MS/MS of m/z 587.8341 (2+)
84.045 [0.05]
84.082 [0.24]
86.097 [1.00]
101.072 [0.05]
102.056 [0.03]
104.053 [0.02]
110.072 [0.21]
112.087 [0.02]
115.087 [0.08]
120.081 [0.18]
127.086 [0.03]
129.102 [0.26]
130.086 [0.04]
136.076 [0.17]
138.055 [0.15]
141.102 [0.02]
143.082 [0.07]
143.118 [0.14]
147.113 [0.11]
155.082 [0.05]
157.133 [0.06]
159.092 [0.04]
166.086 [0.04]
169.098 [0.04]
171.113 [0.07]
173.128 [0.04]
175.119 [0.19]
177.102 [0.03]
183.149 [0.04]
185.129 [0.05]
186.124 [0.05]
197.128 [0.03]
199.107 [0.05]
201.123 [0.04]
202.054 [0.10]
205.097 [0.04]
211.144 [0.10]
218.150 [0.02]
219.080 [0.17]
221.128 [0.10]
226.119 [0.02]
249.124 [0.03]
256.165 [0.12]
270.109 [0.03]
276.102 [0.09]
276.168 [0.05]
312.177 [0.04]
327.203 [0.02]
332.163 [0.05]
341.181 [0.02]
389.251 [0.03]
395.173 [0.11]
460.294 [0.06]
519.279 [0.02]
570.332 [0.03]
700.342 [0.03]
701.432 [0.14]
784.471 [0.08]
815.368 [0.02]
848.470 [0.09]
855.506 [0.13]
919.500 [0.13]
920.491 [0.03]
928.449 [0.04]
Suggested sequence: AAIAM(ox)IQALTR - 99%
Theoretical neutral mass: 1173.6540 Da
Precursor error: -0.3 ppm
Matched intensity: 43%
Observed mass: 1173.654 Da
Stretches of unproven order: I6-Q7
Fragment matches:
- 175.119: y1
- 276.168: y2
- 389.251: y3
- 460.294: y4
- 701.432: y6
- 848.470: y7
- 919.500: y8
- 143.082: b2
- 256.165: b3
- 327.203: b4
- 570.332: y5-18
- 784.471: y7-64
- 855.506: y8-64
- 115.087: a2
- 332.163: int. IAM(ox)
- 84.045: imm. Q-17
- 86.097: imm. L/I
- 101.072: imm. Q
- 104.053: imm. M
- 112.087: imm. R-17

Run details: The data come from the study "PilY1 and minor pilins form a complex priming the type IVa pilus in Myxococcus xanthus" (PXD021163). Sample origin: Myxococcus xanthus DK 1622. Sample conditions: strain: DK1622 derivative. The proteins had been digested by trypsin. The experiment used Q Exactive as its mass spectrometer.